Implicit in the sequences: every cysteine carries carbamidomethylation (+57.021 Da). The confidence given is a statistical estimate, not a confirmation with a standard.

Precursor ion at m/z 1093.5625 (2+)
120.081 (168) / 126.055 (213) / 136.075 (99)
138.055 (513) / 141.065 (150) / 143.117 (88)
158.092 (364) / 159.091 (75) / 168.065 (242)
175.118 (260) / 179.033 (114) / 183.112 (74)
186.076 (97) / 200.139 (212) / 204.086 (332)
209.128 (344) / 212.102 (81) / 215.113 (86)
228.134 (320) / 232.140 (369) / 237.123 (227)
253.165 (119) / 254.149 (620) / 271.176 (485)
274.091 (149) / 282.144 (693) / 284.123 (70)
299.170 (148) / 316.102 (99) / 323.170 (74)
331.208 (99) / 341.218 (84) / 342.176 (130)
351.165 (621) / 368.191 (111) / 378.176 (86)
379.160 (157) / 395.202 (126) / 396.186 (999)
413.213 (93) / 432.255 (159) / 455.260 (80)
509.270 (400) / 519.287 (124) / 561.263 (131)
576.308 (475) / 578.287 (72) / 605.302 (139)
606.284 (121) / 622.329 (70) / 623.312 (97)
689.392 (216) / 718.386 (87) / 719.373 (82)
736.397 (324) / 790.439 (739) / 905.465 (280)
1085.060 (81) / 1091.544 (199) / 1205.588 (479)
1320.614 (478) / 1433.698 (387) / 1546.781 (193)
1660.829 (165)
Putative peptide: unknown
Measured neutral mass: 2185.110 Da

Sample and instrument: The sample under study is from Rattus norvegicus. Experimental condition: method: nanoLC-MS/MS, data-dependent acquisition, label-free. The protease here was trypsin.